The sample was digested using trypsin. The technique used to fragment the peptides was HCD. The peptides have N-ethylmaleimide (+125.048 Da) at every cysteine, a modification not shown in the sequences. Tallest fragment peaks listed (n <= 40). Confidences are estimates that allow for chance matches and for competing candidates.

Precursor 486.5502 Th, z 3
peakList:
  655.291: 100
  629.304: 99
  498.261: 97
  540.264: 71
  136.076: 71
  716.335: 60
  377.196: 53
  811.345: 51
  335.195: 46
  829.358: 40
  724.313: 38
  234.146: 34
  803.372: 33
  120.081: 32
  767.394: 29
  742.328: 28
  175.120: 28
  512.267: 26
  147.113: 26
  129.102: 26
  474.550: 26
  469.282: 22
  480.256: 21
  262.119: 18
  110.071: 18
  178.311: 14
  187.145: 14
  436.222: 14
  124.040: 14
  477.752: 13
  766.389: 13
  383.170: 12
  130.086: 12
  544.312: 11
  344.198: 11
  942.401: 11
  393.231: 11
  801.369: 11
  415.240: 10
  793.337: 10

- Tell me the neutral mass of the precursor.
  Applying (m/z − 1.00728) × 3 yields 1456.629 Da.

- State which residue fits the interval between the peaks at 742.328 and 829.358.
  They sit 87.030 apart, and that matches serine (S) (residue mass 87.032).

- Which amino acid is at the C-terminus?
  Lysine (K)

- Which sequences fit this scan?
  RYGYDSSMYTSK [near certain, 99%]

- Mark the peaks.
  {"129.102": "y1-H2O", "130.086": "y1-NH3", "136.076": "imm Y", "147.113": "y1", "234.146": "y2", "262.119": "b4-NH3++", "335.195": "y3", "377.196": "b3", "480.256": "y4-H2O", "498.261": "y4", "512.267": "a4", "540.264": "b4", "629.304": "y5", "655.291": "b5", "716.335": "y6", "724.313": "b6-H2O", "742.328": "b6", "803.372": "y7", "811.345": "b7-H2O", "829.358": "b7", "942.401": "b8-H2O"}

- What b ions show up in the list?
  b3, b4, b5, b6 and b7.